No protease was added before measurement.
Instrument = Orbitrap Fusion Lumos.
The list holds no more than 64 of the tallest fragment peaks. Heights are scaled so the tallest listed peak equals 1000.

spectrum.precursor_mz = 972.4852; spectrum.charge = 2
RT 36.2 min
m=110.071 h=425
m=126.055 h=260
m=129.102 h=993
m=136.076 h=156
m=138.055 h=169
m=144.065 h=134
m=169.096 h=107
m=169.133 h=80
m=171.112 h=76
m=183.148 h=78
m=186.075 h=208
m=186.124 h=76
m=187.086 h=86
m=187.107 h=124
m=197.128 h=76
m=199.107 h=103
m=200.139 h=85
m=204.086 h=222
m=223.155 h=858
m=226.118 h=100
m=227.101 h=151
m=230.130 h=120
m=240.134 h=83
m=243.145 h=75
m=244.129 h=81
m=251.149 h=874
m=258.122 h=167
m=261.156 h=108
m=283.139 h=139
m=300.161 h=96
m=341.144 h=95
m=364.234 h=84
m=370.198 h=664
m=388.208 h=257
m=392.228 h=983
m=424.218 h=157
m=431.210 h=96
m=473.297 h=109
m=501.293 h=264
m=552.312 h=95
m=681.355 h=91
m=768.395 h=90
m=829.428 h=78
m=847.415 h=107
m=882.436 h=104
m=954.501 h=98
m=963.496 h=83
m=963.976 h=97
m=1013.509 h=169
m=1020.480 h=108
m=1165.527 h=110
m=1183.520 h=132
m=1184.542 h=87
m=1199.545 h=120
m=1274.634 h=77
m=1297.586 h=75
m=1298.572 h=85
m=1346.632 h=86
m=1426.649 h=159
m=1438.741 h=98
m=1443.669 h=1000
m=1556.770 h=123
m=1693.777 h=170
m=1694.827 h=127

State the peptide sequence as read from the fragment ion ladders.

The precursor is at m/z 972.4852, its charge is 2+, and its neutral mass is 1942.956 Da.

The y ions, taken from the C-terminus, build up from water plus a proton (19.018):
y2 261.156: +242.138 = perhaps E + L/I, or K + N (order unknown)
y3 424.218: +163.062 = Y
y4 552.312: +128.094 = K
y5 681.355: +129.043 = E
y6 768.395: +87.040 = S
y7 882.436: +114.041 = N
y9 1199.545: +317.109 = perhaps M + W (order unknown)
y10 1346.632: +147.087 = F
y11 1443.669: +97.037 = P
y12 1556.770: +113.101 = L/I
How far from the last y ion to MH+? 387.19 = a gap, not read here

The b ladder begins at 1.007 (a proton) and is read from the N-terminus:
b2 251.149: +250.142 = perhaps H + L/I (order unknown)
b3 388.208: +137.059 = H
b4 501.293: +113.085 = L/I

The steps fix <250.142>HLPF<317.109>NSEKY<242.138>, where a mass stands for residues that they leave open. L is written for L/I.

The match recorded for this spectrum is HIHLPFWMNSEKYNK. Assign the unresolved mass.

Gap 250.142 -> HI (250.143)
Gap 317.109 -> WM (317.120)
Gap 242.138 -> NK (242.138)
Peptide mass: 1942.951 Da (calculated).

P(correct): 99%
Annotated peaks: 110.071 [imm H], 129.102 [y1-H2O], 136.076 [imm Y], 223.155 [a2], 243.145 [y2-H2O], 244.129 [y2-NH3], 251.149 [b2], 261.156 [y2], 364.234 [int. IHL], 370.198 [b3-H2O], 388.208 [b3], 424.218 [y3], 431.210 [int. PFW], 473.297 [a4], 501.293 [b4], 552.312 [y4], 681.355 [y5], 768.395 [y6], 847.415 [y13++], 882.436 [y7], 963.976 [precursor-NH3++], 1199.545 [y9], 1346.632 [y10], 1426.649 [y11-NH3], 1443.669 [y11], 1556.770 [y12]